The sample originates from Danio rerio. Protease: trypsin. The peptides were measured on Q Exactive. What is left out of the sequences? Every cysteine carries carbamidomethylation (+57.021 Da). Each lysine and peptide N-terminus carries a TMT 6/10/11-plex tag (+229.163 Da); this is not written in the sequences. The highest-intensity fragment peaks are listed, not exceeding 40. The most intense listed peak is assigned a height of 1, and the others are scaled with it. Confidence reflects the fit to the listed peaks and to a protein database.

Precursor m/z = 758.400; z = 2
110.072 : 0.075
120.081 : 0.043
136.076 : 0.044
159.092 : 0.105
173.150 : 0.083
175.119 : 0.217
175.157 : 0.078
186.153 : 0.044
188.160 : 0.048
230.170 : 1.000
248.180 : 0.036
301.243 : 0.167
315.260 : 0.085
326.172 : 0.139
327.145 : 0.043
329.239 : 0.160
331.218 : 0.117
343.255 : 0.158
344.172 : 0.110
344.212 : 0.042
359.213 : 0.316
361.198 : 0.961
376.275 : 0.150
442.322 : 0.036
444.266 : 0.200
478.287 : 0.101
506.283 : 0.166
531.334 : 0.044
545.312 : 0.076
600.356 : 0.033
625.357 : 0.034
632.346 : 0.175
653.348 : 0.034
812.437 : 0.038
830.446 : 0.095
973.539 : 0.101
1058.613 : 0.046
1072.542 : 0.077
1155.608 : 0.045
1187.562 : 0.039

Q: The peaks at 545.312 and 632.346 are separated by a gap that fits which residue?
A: The residue mass of serine (S) is 87.032, which matches the gap of 87.034.

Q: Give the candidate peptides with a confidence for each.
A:
#1 VDTSPTPLDWR (prob. 99%)

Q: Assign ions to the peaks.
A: tag ion 230.170, y2+ 361.198, y1+ 175.119, b2+ 444.266, b4+ 632.346, a1+ 301.243, b1+ 329.239, internal PLD 326.172, y2-NH3+ 344.172, imm(W) 159.092, b6+ 830.446, y9+ 1072.542, b3+ 545.312, b9+ 1155.608, y10+ 1187.562, b6-H2O+ 812.437

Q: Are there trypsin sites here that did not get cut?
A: None were missed.

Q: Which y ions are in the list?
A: y1, y2, y9 and y10.